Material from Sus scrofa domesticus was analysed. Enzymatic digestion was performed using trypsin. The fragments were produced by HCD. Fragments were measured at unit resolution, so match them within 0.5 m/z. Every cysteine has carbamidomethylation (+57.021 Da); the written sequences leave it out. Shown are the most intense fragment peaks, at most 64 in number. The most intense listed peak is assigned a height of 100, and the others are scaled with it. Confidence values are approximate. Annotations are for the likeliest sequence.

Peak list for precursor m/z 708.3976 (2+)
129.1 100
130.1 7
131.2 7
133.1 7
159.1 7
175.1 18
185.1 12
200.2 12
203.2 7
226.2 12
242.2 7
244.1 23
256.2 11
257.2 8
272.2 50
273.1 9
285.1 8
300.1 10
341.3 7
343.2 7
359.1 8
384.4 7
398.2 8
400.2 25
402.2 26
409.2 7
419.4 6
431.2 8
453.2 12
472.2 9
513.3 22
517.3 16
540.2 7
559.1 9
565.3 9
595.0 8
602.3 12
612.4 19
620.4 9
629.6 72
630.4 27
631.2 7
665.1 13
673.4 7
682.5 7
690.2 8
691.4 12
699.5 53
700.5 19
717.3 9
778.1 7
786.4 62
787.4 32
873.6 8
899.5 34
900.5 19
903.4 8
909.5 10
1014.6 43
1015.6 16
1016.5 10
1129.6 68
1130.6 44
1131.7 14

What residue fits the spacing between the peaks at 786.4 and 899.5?
The difference is 113.1, which corresponds to leucine or isoleucine (L/I), residue mass 113.1.

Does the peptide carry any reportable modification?
No, there is none to report.

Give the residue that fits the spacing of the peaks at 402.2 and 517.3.
Observed difference: 115.1. Matching residue: aspartate (D). Residue mass: 115.0.

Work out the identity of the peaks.
| m/z | ion |
|---|---|
| 175.1 | y1 |
| 272.2 | y2 |
| 400.2 | y3 |
| 513.3 | y4 |
| 612.4 | y5 |
| 786.4 | y7 |
| 899.5 | y8 |
| 1014.6 | y9 |
| 1129.6 | y10 |
| 565.3 | y10²⁺ |
| 629.6 | y11²⁺ |
| 665.1 | y12²⁺ |
| 159.1 | b2 |
| 402.2 | b4 |
| 517.3 | b5 |
| 717.3 | b7 |
| 359.1 | b7²⁺ |
| 903.4 | b9 |
| 682.5 | y6-NH3 |
| 341.3 | y6-H2O²⁺ |
| 602.3 | a6 |
| 787.4 | y7 iso1 |
| 900.5 | y8 iso1 |
| 1015.6 | y9 iso1 |
| 1130.6 | y10 iso1 |

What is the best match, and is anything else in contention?
SAKDDLSSVLKPR (0.99)

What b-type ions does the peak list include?
b2, b4, b5, b7 and b9.